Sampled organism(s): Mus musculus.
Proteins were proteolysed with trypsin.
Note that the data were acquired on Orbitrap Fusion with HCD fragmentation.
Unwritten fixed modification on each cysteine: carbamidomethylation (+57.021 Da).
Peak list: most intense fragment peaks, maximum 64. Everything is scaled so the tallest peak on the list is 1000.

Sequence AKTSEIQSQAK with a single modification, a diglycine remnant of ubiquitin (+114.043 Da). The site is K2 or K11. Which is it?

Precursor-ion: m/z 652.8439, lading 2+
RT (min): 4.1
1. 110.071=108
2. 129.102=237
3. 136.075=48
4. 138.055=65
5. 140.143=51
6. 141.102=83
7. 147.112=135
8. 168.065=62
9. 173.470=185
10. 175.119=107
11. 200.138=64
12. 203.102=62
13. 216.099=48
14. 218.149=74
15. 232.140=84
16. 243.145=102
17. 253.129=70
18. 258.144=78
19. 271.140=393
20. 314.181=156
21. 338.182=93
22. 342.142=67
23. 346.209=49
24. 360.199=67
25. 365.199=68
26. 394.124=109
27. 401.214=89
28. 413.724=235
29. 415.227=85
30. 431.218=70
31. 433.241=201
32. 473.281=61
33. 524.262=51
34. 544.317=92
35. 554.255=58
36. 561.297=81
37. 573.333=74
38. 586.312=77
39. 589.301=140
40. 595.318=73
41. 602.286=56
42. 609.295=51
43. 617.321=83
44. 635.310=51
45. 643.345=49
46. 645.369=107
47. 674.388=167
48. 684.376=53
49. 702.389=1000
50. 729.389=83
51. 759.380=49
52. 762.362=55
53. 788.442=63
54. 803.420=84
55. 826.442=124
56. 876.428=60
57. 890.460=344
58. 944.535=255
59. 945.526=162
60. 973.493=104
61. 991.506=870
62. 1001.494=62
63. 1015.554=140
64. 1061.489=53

With the modification on K2 there is a fit to y4 at 433.241, y8 at 890.460 and y9 at 991.506; with it on K11 there is not. The modification lies on K2, hence AK(+114.04)TSEIQSQAK.

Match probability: 99%
Fragment ions: y1-H2O at 129.102 | y1 at 147.112 | y2-H2O at 200.138 | y2 at 218.149 | b2 at 314.181 | y3 at 346.209 | b3 at 415.227 | y4 at 433.241 | y5 at 561.297 | y10++ at 617.321 | y6 at 674.388 | y7 at 803.420 | y8 at 890.460 | y9-H2O at 973.493 | y9 at 991.506